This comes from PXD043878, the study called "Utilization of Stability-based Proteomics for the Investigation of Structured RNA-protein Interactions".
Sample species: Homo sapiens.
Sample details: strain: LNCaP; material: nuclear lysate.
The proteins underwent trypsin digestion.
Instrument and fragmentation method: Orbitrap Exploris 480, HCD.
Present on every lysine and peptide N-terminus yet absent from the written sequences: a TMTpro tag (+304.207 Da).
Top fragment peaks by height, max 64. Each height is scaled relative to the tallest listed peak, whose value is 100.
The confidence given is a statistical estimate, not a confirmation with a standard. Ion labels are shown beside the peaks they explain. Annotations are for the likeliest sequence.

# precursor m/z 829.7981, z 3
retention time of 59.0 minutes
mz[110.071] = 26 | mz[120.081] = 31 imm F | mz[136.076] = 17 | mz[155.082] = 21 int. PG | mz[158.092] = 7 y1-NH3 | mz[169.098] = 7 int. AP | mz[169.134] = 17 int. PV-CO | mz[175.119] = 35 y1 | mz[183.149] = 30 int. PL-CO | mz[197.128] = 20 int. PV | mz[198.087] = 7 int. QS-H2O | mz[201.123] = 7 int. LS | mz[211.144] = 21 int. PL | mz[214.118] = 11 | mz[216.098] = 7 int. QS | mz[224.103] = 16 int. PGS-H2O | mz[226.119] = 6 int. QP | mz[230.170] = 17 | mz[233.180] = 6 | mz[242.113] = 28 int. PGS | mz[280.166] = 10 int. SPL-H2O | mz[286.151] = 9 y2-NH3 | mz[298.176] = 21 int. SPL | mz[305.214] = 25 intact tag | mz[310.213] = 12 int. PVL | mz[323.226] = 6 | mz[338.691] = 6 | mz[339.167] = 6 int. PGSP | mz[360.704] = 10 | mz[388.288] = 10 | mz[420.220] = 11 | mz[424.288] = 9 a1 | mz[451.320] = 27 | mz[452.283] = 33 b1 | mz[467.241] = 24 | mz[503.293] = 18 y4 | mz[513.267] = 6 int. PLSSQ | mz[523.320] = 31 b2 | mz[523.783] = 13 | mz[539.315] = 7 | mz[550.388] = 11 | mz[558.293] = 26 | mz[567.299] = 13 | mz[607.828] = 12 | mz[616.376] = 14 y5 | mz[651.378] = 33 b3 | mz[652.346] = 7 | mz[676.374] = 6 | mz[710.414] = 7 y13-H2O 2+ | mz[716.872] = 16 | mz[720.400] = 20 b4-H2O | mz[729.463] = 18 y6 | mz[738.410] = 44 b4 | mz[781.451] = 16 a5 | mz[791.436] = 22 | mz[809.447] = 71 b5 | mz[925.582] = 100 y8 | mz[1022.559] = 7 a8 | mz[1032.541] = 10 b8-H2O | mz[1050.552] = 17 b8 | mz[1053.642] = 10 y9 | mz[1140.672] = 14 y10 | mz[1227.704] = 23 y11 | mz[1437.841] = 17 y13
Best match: FAQSAPGSPLSSQPVLITVQR
Posterior probability: 99%
Next best: n/a
PTMs: only the fixed ones
Formula: C105[13C]7H184N28[15N]2O33
Calculated monoisotopic mass: 2486.3818 Da
Error: -3.7 ppm
Share of listed intensity explained: 74%
From protein: Forkhead box protein K2 (FOXK2, Q01167)
Protein positions: 421-441
Observed mass: 2486.372 Da
Order not fixed by the main ion series: P6-S8, P9-L10, P14-V15, T18-Q20